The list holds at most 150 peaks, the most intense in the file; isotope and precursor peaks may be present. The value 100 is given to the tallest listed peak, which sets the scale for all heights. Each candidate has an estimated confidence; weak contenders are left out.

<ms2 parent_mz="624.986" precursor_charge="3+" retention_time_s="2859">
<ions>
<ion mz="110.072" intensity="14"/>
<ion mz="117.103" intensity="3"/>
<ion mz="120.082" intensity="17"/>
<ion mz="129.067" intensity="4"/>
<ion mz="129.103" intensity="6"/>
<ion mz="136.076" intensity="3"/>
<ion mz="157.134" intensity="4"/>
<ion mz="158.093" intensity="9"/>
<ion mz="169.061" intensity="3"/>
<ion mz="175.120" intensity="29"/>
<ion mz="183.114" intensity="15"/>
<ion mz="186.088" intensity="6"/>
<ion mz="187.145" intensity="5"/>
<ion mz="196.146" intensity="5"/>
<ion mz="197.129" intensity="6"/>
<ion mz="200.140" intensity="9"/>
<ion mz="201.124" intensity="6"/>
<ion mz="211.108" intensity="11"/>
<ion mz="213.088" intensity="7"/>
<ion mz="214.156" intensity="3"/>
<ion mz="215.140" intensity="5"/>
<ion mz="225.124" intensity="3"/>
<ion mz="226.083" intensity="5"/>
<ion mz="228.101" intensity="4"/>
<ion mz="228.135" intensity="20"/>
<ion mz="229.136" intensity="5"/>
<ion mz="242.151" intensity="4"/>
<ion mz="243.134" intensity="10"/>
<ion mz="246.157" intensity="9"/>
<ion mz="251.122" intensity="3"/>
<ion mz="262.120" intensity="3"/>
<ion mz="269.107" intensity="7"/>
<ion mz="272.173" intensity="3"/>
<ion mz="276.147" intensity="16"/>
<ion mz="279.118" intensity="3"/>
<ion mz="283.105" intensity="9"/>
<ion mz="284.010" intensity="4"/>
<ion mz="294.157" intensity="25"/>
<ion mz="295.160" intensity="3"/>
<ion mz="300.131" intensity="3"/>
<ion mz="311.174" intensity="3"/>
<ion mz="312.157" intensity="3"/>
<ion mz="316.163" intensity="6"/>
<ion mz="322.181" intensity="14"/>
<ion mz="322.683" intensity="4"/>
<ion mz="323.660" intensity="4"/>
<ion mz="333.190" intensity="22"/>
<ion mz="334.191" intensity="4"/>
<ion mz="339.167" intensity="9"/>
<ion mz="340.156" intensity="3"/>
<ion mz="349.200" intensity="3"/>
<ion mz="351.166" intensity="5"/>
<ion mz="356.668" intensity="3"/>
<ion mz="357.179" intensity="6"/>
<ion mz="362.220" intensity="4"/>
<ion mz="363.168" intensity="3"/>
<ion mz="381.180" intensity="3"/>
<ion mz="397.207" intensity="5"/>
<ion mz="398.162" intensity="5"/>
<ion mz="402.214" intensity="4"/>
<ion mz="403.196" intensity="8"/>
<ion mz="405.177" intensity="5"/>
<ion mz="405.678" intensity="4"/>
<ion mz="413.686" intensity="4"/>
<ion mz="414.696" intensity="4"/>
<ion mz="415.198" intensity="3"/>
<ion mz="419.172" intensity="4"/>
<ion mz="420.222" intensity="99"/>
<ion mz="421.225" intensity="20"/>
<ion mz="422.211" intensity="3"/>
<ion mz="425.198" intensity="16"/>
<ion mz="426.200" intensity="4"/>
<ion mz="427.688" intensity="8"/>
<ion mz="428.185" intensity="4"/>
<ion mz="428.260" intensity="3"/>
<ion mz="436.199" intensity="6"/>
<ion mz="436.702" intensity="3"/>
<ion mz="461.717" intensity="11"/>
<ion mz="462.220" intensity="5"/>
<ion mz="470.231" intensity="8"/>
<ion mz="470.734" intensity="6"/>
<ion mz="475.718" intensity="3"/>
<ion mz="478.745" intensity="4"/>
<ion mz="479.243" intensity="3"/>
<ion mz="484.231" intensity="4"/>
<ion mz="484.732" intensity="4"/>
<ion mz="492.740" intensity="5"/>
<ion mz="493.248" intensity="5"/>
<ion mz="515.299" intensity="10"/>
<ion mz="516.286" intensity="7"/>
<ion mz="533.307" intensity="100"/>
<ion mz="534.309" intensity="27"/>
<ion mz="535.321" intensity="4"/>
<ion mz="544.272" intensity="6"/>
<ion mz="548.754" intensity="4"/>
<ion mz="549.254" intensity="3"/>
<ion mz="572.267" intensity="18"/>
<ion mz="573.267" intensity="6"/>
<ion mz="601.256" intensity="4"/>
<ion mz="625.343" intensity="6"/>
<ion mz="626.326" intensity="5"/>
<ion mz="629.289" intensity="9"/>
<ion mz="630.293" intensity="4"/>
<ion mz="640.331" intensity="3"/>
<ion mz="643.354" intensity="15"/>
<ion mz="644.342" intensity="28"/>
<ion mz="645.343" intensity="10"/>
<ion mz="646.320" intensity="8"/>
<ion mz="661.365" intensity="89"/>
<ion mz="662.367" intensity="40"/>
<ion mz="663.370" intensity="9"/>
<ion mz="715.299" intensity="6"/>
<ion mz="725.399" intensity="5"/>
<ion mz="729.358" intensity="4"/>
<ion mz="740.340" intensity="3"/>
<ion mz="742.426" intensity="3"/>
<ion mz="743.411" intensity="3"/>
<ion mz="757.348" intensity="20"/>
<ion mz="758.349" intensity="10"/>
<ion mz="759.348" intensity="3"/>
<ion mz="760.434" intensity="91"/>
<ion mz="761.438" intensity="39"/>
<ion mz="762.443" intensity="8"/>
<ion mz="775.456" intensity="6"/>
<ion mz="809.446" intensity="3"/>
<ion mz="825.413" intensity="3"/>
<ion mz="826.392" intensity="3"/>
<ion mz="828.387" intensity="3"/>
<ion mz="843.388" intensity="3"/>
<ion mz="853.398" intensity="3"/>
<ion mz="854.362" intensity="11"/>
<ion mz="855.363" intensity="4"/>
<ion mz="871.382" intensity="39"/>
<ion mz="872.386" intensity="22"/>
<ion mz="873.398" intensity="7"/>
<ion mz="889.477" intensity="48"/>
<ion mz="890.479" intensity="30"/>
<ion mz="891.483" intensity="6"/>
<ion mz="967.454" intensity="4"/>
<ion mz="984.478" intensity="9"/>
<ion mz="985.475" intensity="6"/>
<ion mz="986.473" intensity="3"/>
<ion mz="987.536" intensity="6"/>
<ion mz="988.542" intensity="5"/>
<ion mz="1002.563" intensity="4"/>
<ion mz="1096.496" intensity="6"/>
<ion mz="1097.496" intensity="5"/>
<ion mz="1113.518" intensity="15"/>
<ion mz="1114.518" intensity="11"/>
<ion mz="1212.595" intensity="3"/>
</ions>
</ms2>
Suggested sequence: GVHMFGQNLEVQLSSAR
Match confidence: high, 99%
Lower-ranked matches: none found
Chemical formula: C80H129N25O25S; Calculated mass: 1871.9312 Da; Share of listed intensity explained: 78%; Backbone bonds with an ion: 14 of 16; Protein match: Protein fuzzy homolog (FUZ, Q9BT04); Order taken from the database: G1-H3
Peak labels:
y5: 533.307
y4: 420.222
y7: 760.434
y6: 661.365
y8: 889.477
y6 13C: 662.367
y7 13C: 761.438
y8 13C: 890.479
y1: 175.120
y6-17: 644.342
y5 13C: 534.309
b3: 294.157
y3: 333.190
b7: 757.348
int. NL: 228.135
y4 13C: 421.225
b5: 572.267
Imm-F: 120.082
b3-18: 276.147
b4: 425.198
int. LS-18: 183.114
y6-18: 643.354
b10: 1113.518
y6-18^2: 322.181
Imm-H: 110.072
b8-17: 854.362
b10 13C: 1114.518
y6-17 13C: 645.343
y5-18: 515.299
b7 13C: 758.349
int. LE: 243.134
int. NL-28: 200.140
int. NLE-18: 339.167
b9: 984.478
y6 13C2: 663.370
y2: 246.157
y1-17: 158.093
b6: 629.289
b8-17^2: 427.688
y4-17: 403.196
y7 13C2: 762.443
int. HM: 269.107
a5: 544.272
int. LS: 201.124
int. NLE: 357.179
b8^2: 436.199
int. GQ: 186.088
b9 13C: 985.475
b10-17: 1096.496
a2: 129.103
y8 13C2: 891.483
y3-17: 316.163
b5 13C: 573.267
b9^2: 492.740
int. LE-28: 215.140
int. NL 13C: 229.136
b10-17 13C: 1097.496
a4: 397.207
y4-18: 402.214
int. QL: 242.151
b9-17^2: 484.231
b8-17 13C: 855.363
y9: 1002.563
b4 13C: 426.200
b9-17: 967.454
y3 13C: 334.191
b8-17^2 13C: 428.185
y6-18^2 13C: 322.683
b10-17^2: 548.754
b9-17^2 13C: 484.732
b6 13C: 630.293
a7: 729.358
b7 13C2: 759.348
b3 13C: 295.160
int. MF: 279.118
y7-17: 743.411
b9 13C2: 986.473
int. MF-28: 251.122
b11: 1212.595
int. LE-18: 225.124
int. QL-28: 214.156
b10-17^2 13C: 549.254
y7-18: 742.426
int. GQN: 300.131
b8^2 13C: 436.702

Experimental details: Biological source: Homo sapiens. Fragmentation was carried out by HCD.